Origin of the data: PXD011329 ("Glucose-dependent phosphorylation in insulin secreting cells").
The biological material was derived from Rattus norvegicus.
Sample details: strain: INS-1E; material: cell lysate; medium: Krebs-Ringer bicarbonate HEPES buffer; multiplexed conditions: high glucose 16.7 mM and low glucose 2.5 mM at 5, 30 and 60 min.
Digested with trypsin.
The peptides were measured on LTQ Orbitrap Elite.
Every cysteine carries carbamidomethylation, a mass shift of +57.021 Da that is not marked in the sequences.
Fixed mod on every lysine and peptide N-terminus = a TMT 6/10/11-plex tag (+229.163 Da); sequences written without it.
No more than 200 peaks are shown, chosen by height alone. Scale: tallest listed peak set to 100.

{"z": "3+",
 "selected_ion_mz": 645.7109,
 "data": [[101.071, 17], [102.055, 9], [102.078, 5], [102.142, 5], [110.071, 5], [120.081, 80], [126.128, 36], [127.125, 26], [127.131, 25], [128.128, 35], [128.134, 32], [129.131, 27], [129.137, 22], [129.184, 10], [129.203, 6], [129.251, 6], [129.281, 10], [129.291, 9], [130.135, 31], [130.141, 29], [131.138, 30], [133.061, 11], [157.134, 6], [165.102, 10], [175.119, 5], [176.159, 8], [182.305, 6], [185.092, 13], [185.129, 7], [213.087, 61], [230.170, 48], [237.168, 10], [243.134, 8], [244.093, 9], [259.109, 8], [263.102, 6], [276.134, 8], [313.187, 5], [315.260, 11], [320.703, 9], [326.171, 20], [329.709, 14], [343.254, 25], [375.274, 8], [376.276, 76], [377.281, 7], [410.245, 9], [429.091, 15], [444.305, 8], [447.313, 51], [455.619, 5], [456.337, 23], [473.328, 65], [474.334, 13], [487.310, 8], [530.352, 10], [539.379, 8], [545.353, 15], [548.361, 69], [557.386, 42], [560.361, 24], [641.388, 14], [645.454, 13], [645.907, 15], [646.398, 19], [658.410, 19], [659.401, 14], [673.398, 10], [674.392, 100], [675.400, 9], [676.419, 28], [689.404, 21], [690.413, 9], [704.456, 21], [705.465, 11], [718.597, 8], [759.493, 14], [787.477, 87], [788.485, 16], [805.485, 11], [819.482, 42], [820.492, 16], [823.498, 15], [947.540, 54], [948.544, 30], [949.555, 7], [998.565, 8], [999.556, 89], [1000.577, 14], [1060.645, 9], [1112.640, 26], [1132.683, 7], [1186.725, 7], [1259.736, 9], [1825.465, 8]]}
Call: LTTELPDLFQTAK [high, 99%]
Mass error: -1.1 ppm
Bond coverage: 11 of 12
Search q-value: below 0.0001
Measured neutral mass: 1934.111 Da
Order taken from the database: P6-D7
Ions assigned:
y1 376.28
y2 447.31
y3 548.36
y4 676.42
b1 343.25
b2 444.31
b3 545.35
b4 674.39
b5 787.48
b7 999.56
b8 1112.64
y3-H2O 530.35
y4-H2O 658.41
y4-H2O 2+ 329.71
y5-H2O 805.49
a1 315.26
a4 646.40
internal-PD-CO 185.09
internal-PD 213.09
internal-EL 243.13
internal-FQ 276.13
internal-LPD 326.17
imm Q 101.07
imm E 102.06
imm F 120.08
intact tag 230.17
tag reporter 126.13
tag reporter 127.13
tag reporter 127.13
tag reporter 128.13
tag reporter 128.13
tag reporter 129.13
tag reporter 129.14
tag reporter 130.14
tag reporter 130.14
tag reporter 131.14
y1 iso1 377.28
b4 iso1 675.40
b5 iso1 788.49